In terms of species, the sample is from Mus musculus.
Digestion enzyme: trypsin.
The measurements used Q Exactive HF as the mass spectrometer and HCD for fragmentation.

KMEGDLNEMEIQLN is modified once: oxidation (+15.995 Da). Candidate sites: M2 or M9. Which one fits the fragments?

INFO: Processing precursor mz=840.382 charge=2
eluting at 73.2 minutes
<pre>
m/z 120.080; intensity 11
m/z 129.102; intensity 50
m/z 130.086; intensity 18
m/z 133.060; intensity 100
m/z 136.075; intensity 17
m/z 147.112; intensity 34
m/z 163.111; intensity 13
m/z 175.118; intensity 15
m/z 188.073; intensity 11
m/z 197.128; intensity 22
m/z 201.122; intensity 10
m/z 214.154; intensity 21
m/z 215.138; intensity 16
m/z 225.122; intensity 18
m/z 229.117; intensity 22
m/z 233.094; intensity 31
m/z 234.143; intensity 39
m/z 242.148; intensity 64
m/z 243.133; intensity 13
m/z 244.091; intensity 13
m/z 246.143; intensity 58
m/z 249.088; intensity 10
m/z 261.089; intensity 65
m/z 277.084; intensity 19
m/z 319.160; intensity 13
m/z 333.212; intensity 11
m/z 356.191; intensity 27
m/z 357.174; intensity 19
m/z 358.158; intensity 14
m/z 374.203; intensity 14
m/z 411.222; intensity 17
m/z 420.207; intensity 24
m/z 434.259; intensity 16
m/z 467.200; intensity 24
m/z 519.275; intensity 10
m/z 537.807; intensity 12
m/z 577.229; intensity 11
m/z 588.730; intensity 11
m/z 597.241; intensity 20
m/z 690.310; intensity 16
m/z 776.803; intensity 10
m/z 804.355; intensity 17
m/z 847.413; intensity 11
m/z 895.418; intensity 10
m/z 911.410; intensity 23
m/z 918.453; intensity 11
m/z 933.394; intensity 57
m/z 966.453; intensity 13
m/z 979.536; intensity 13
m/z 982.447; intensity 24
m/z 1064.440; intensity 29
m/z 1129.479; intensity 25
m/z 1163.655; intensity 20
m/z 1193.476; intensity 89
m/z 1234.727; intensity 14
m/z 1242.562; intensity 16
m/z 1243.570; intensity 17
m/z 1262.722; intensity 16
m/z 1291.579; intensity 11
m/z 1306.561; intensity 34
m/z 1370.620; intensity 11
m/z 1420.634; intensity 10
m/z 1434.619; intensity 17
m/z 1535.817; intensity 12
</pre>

Result: site M2, KM(+15.99)EGDLNEMEIQLN. The ions b8²⁺ at 467.200, b7 at 804.355 and b8 at 933.394 fit M2 and not M9.

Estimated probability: 0.99
Fragment assignments: 133.060 = y1, 246.143 = y2, 374.203 = y3, 577.229 = b5, 690.310 = b6, 804.355 = b7, 933.394 = b8, 467.200 = b8²⁺, 1064.440 = b9, 1193.476 = b10, 597.241 = b10²⁺, 1306.561 = b11, 1434.619 = b12, 229.117 = y2-NH3, 356.191 = y3-H2O, 357.174 = y3-NH3, 1129.479 = b10-CH4SO, 588.730 = b10-NH3²⁺, 1242.562 = b11-CH4SO, 1370.620 = b12-CH4SO, 1243.570 = b11-CH4SO iso1